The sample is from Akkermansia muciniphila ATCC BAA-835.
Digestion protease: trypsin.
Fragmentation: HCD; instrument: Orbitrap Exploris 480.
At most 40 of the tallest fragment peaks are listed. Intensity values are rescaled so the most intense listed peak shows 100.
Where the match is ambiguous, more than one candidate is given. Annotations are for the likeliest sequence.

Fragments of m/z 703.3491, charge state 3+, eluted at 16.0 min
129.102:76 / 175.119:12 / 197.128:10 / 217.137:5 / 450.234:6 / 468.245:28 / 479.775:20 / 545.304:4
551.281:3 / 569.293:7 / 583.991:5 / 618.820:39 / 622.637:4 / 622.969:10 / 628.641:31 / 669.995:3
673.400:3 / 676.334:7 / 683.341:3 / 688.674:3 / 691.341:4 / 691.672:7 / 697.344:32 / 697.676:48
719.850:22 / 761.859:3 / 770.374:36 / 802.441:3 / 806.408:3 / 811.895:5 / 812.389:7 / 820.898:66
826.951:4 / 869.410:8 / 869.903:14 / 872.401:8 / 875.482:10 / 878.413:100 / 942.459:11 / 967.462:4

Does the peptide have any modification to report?
Yes, the peptide bears cyclisation to pyroglutamate on the N-terminus.

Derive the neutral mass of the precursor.
Take the m/z, subtract 1.00728, multiply what remains by 3, and you get 2107.025 Da.

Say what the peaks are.
  175.119 y1+
  545.304 y4+
  673.400 y5+
  802.441 y6+
  479.775 y7++
  618.820 y9++
  676.334 y10++
  719.850 y11++
  770.374 y12++
  820.898 y13++
  878.413 y14++
  942.459 y15++
  628.641 y15+++
  468.245 b4+
  569.293 b5+
  872.401 b8+
  967.462 b16++
  761.859 y12-NH3++
  811.895 y13-H2O++
  812.389 y13-NH3++
  869.410 y14-H2O++
  869.903 y14-NH3++
  450.234 b4-H2O+
  551.281 b5-H2O+
  197.128 a2+
  697.344 parent-H2O+++
  697.676 parent-NH3+++

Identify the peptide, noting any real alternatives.
#1 [Gln->pyro-Glu]-QIKDTTSDYDREKLQER: very high